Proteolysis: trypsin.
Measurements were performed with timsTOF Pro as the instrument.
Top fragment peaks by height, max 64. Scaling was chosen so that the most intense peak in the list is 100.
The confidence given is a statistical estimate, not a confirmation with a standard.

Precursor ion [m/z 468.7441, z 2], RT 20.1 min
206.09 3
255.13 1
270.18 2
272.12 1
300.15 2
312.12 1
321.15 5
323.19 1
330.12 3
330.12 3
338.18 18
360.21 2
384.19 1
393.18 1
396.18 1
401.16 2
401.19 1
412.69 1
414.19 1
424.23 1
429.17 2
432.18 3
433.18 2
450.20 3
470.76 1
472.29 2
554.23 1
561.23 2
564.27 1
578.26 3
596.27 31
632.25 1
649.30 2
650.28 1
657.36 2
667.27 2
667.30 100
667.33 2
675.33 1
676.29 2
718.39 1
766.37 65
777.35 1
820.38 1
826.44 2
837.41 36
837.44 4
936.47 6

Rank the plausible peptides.
1. VAVAEEYR (almost certain, 99%)

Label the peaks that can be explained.
338.18: y2
596.27: y4
667.30: y5
766.37: y6
837.41: y7
270.18: b3
321.15: y2-NH3
450.20: y3-NH3
578.26: y4-H2O
649.30: y5-H2O
650.28: y5-NH3
820.38: y7-NH3
936.47: precursor
300.15: internal VAE

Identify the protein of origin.
Glutathione reductase (CCNA_02387, A0A0H3C9N8), residues 31 to 38.